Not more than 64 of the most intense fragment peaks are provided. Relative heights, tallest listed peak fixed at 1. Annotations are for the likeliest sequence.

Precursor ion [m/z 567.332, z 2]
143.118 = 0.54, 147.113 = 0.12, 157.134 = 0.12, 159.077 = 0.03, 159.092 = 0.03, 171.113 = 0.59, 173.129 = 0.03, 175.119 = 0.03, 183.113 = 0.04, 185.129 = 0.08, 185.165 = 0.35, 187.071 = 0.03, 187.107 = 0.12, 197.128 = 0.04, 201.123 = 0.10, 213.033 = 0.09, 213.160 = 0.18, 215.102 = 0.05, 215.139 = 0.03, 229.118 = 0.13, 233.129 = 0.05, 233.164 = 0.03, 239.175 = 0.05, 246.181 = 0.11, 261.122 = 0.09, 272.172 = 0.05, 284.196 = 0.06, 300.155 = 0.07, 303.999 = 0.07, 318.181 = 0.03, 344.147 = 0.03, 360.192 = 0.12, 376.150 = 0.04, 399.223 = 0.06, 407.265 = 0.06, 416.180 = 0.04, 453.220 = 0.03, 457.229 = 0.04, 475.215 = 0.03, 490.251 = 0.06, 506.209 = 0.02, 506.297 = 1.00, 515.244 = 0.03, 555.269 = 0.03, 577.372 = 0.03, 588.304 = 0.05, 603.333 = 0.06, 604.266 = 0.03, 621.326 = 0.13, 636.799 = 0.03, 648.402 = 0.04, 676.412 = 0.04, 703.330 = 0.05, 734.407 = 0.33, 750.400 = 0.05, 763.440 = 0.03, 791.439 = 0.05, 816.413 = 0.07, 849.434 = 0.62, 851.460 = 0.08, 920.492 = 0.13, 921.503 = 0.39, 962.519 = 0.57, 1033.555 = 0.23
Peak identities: 147.113: y(1), 185.165: a(2), 213.160: b(2), 284.196: b(3), 407.265: y(3), 577.372: y(5), 648.402: y(6), 763.440: y(7), 921.503: y(9)
Leading candidate: VLASDAAVFLK
Confidence: very strong, 99%
Mods: none
Chemical formula: C53H88N12O15
Monoisotopic mass: 1132.6492 Da
Explained intensity: 16%
Bond coverage: 7 of 10
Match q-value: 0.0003
Source protein: Epidermal growth factor receptor pathway substrate 15 (EPS15, A0A3Q1NM87)
Position in protein: 34-44
Neutral mass: 1132.649 Da
Residues whose order the peaks leave open: V1-L2, A7-V8, F9-L10
Probable co-eluting peptide: VALDLDPYVK, 2+, precursor 566.82. Ions: 171.113: b(2), 246.181: y(2), 399.223: b(4), 506.297: y(4), 621.326: y(5), 734.407: y(6), 849.434: y(7), 962.519: y(8), 1033.555: y(9)

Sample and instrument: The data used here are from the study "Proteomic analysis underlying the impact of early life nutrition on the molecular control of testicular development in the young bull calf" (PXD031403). The sample was prepared from Bos taurus. Conditions of this sample: material: testes parenchyma. Proteins were subjected to digestion with trypsin. Instrument used: Q Exactive. Fragmentation used: HCD.